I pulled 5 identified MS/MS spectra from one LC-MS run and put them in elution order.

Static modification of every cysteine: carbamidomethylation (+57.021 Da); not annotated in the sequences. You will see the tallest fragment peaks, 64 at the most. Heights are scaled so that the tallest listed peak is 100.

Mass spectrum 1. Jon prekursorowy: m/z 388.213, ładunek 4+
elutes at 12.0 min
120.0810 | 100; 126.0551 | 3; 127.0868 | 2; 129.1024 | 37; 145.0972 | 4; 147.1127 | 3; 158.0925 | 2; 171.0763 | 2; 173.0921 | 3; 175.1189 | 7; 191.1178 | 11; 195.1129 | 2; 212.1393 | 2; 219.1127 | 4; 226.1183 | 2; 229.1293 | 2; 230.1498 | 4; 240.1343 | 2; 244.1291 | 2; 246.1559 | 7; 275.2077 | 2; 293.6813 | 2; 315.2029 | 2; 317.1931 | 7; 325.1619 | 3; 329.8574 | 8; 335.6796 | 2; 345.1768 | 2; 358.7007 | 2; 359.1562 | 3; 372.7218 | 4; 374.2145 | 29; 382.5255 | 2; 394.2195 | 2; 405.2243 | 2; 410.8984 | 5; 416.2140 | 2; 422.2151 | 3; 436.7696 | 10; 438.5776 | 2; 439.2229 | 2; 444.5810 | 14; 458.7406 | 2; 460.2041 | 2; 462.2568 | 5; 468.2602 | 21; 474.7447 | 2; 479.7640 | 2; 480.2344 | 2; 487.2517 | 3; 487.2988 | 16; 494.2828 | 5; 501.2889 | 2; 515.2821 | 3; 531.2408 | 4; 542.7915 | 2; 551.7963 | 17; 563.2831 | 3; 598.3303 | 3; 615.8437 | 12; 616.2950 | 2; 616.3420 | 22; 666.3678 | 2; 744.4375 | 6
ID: FATKDDKKELGAAR
Match confidence: 99%
Next best: none in contention
Formula: C67H112N20O22
Explained intensity: 77%
Peak annotations: 120.0810 [F immonium]; 374.2145 [y4]; 616.3420 [y6]; 468.2602 [y13(3+)]; 551.7963 [y10(2+)]; 487.2988 [y5]; 444.5810 [y12(3+)]; 615.8437 [y11(2+)]; 191.1178 [a2]; 436.7696 [y8(2+)]; 329.8574 [y9(3+)]; 246.1559 [y2]; 175.1189 [y1]; 317.1931 [y3]; 744.4375 [y7]; 410.8984 [y11(3+)]; 494.2828 [y9(2+)]; 145.0972 [int. AT-CO]; 372.7218 [y7(2+)]; 230.1498 [int. TK]; 219.1127 [b2]; 173.0921 [int. AT]; 563.2831 [b5]; 359.1562 [int. KDD]; 487.2517 [int. KDDK]; 598.3303 [y6-H2O]; 416.2140 [int. ATKD]; 212.1393 [int. TK-H2O]; 666.3678 [y12(2+)]; 345.1768 [int. TKD]; 542.7915 [y10-H2O(2+)]; 460.2041 [int. TKDD]; 229.1293 [y2-NH3]; 158.0925 [y1-NH3]; 244.1291 [int. KD]

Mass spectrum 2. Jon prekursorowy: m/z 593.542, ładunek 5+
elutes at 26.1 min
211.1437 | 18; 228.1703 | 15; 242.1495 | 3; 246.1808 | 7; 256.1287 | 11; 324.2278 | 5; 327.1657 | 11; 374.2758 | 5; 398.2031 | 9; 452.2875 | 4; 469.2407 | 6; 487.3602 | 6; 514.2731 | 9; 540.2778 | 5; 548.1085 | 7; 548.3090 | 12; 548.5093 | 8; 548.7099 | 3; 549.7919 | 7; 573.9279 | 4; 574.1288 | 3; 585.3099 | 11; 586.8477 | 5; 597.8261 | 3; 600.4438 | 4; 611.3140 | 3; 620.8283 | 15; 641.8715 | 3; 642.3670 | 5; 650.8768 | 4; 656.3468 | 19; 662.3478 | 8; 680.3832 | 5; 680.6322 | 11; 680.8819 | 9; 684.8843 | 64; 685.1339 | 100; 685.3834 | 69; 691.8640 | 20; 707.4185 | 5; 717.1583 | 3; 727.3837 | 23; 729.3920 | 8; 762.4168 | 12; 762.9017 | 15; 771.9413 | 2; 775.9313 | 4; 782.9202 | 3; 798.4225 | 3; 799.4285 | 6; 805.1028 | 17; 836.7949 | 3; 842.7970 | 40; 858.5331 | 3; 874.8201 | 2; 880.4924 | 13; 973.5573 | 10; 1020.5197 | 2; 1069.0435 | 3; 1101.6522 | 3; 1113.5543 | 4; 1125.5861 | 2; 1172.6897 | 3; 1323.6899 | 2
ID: VKPLLQVTRQEEELQAKDEELLKVK
Match confidence: 99%
Next best: none in contention
Formula: C131H227N35O42
Explained intensity: 32%
Peak annotations: 842.7970 [y21(3+)]; 211.1437 [b2-NH3]; 805.1028 [y20(3+)]; 228.1703 [b2]; 880.4924 [y22(3+)]; 548.3090 [y23(5+) iso1]; 762.4168 [y19(3+)]; 973.5573 [y8]; 548.5093 [y23(5+) iso2]; 729.3920 [y18(3+)]; 548.1085 [y23(5+)]; 246.1808 [y2]; 487.3602 [y4]; 324.2278 [int. PLL]; 642.3670 [y11-NH3(2+)]; 586.8477 [y10(2+)]; 707.4185 [y12(2+)]; 374.2758 [y3]; 775.9313 [b13(2+)]; 650.8768 [y11(2+)]; 600.4438 [y5]; 452.2875 [int. PLLQ]; 1101.6522 [y9]; 548.7099 [y23(5+) iso3]; 858.5331 [y7]; 1172.6897 [y10]; 641.8715 [y11-H2O(2+)]; 771.9413 [y13(2+)]

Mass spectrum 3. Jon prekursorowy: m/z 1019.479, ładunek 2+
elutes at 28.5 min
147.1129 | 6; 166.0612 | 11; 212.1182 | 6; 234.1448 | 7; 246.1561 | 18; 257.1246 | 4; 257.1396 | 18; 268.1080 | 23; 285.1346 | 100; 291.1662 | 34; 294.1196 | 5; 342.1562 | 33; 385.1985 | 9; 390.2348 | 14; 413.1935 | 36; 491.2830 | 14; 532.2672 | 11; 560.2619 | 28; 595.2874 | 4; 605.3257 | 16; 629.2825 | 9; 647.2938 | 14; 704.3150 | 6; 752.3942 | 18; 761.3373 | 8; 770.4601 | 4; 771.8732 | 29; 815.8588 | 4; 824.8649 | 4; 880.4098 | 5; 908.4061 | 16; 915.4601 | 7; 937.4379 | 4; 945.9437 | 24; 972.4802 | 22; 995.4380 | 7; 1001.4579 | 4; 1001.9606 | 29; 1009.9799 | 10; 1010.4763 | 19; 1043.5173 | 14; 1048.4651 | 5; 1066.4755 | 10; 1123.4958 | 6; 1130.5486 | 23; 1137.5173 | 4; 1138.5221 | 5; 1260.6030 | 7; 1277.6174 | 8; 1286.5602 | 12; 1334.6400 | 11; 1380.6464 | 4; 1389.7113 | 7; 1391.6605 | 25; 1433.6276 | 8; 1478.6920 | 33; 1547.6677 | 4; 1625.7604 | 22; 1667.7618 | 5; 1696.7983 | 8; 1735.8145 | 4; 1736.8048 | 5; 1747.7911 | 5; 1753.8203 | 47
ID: FHGAFSGGFSAGYFNTVGSK
Match confidence: 99%
Next best: none in contention
Formula: C95H128N24O27
Explained intensity: 81%
Peak annotations: 285.1346 [b2]; 1753.8203 [y18]; 413.1935 [b4]; 291.1662 [y3]; 1478.6920 [y15]; 342.1562 [b3]; 560.2619 [b5]; 1391.6605 [y14]; 945.9437 [y19(2+)]; 1130.5486 [y11]; 1625.7604 [y16]; 972.4802 [y9]; 1010.4763 [precursor-H2O(2+)]; 257.1396 [a2]; 752.3942 [y7]; 908.4061 [b9]; 605.3257 [y6]; 647.2938 [b6]; 390.2348 [y4]; 491.2830 [y5]; 1043.5173 [y10]; 1286.5602 [b13]; 532.2672 [a5]; 1334.6400 [y13]; 1066.4755 [b11]; 629.2825 [b6-H2O]; 385.1985 [a4]; 1433.6276 [b14]; 1696.7983 [y17]; 761.3373 [b8]; 1277.6174 [y12]; 234.1448 [y2]; 995.4380 [b10]; 915.4601 [y8]; 147.1129 [y1]; 1123.4958 [b12]; 704.3150 [b7]; 1747.7911 [b17]; 880.4098 [a9]; 1736.8048 [y18-NH3]; 1048.4651 [b11-H2O]; 815.8588 [b16-H2O(2+)]; 1547.6677 [b15]; 937.4379 [y19-NH3(2+)]; 1735.8145 [y18-H2O]; 824.8649 [b16(2+)]

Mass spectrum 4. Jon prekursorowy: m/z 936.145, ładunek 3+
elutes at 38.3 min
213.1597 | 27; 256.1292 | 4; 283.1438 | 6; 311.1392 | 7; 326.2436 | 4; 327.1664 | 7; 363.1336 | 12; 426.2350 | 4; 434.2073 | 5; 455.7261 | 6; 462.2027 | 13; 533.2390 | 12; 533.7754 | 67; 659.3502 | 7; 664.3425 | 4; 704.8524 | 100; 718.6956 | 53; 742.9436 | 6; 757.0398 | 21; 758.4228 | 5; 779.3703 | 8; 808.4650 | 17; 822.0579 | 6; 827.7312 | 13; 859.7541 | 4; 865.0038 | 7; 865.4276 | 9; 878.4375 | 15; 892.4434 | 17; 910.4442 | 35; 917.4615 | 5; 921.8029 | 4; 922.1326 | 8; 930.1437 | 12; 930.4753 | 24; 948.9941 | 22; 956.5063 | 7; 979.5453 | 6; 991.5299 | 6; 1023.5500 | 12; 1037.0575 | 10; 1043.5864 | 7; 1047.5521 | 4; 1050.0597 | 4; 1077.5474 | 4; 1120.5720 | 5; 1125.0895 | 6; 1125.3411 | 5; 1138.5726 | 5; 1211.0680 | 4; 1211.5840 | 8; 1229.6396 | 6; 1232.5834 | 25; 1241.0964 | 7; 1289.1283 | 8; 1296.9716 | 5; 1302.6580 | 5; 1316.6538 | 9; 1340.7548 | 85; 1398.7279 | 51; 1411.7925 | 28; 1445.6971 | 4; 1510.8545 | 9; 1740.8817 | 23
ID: VILPDDVRDFIDNLDRPPGSSYFR
Match confidence: 90%
Next best: none in contention
Formula: C126H192N34O39
Explained intensity: 52%
Peak annotations: 704.8524 [y12(2+)]; 533.7754 [y9(2+)]; 1398.7279 [b12]; 910.4442 [y8]; 213.1597 [b2]; 1232.5834 [y21-NH3(2+)]; 930.4753 [precursor-NH3(3+)]; 1740.8817 [b15]; 948.9941 [b16(2+)]; 892.4434 [y15(2+)]; 827.7312 [y21(3+)]; 1023.5500 [b9]; 930.1437 [precursor-H2O(3+)]; 865.4276 [y22(3+)]; 1316.6538 [b23(2+)]; 1289.1283 [y22-NH3(2+)]; 311.1392 [int. YF]; 1241.0964 [y21(2+)]; 283.1438 [int. YF-CO]; 455.7261 [y8(2+)]; 1077.5474 [y18(2+)]; 326.2436 [b3]

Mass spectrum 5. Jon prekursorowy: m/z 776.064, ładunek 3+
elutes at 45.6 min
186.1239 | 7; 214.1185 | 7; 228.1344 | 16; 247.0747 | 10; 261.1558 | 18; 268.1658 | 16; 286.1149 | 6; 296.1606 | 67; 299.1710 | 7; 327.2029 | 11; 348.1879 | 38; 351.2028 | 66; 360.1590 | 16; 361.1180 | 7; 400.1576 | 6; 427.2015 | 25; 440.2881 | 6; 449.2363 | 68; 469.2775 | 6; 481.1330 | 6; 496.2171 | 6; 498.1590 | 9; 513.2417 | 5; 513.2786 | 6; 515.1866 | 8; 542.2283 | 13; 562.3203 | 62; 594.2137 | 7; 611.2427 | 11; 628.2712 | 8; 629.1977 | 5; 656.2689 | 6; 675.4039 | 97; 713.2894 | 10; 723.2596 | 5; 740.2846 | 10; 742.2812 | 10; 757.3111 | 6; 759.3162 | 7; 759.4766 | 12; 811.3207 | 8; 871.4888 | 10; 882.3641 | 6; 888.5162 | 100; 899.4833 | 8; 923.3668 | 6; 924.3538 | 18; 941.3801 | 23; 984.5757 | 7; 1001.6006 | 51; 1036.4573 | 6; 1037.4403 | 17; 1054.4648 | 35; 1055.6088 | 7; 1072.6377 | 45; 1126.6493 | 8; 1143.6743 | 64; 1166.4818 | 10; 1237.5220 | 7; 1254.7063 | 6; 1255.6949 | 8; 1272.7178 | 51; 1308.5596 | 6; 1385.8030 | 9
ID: [Gln->pyro-Glu]-QALMDNGNNLEAALNVLLTSNK
Match confidence: 99%
Next best: none in contention
Formula: C98H164N28O35S
Explained intensity: 83%
Peak annotations: 888.5162 [y8]; 675.4039 [y6]; 449.2363 [y4]; 296.1606 [b3]; 1143.6743 [y11]; 562.3203 [y5]; 1001.6006 [y9]; 1272.7178 [y12]; 1072.6377 [y10]; 348.1879 [y3]; 1054.4648 [b10]; 427.2015 [b4]; 941.3801 [b9]; 261.1558 [y2]; 924.3538 [b9-NH3]; 1037.4403 [b10-NH3]; 268.1658 [a3]; 228.1344 [int. NL]; 360.1590 [int. LMD]; 542.2283 [b5]; 327.2029 [int. LNV]; 871.4888 [y8-NH3]; 1166.4818 [b11-NH3]; 247.0747 [int. MD]; 713.2894 [b7]; 1385.8030 [y13]; 1255.6949 [y12-NH3]; 1126.6493 [y11-NH3]; 984.5757 [y9-NH3]; 299.1710 [int. ALN]; 1237.5220 [b12-NH3]; 1055.6088 [y10-NH3]; 214.1185 [int. NV]; 186.1239 [int. NV-CO]; 361.1180 [int. MDN]; 1036.4573 [b10-H2O]; 923.3668 [b9-H2O]; 286.1149 [int. NGN]; 1254.7063 [y12-H2O]; 1308.5596 [b13-NH3]; 400.1576 [int. NGNN]; 440.2881 [int. LNVL]; 656.2689 [b6]

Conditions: Sample species: Homo sapiens. Recorded for this sample: strain: HEK293T; material: cells; treatment: control immunoprecipitation. The proteins underwent trypsin digestion. MS/MS fragmentation: HCD.